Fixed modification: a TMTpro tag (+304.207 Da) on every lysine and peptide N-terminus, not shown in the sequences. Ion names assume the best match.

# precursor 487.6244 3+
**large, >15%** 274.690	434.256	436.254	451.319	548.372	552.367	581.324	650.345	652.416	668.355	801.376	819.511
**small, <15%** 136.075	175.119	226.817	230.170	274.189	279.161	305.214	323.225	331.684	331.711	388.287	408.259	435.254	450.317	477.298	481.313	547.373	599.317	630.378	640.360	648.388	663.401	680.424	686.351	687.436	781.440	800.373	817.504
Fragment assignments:
y_1: 451.319
y_2: 552.367
y_3: 680.424
b_1: 434.256
b_2: 581.324
b_3: 668.355
b_4: 781.440
y_3-NH3: 663.401
y_3-H2O²⁺: 331.711
b_3-H2O: 650.345
a_3: 640.360
intact tag: 305.214
Assignment: EFSLQTK, probability 99%
Mods: only the fixed ones | Formula: C54[13C]14H111N11[15N]4O19 | Monoisotopic mass: 1459.8532 Da | Intensity explained: 33% | Bond coverage: 6 of 6 | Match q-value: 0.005 | Protein's organism: Bdellovibrio bacteriovorus | Measured neutral mass: 1459.851 Da | Order not fixed by the main ion series: none

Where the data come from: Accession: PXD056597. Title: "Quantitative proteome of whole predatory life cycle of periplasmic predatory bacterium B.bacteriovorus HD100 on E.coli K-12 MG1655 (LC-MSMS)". The analysed material came from Bdellovibrio bacteriovorus HD100. Conditions of this sample: strain: HD100 and K-12 MG1655; material: cell pellet; genotype: wild type; medium: Ca/HEPES buffer. Cleavage enzyme: trypsin. Instrument: Orbitrap Fusion Lumos.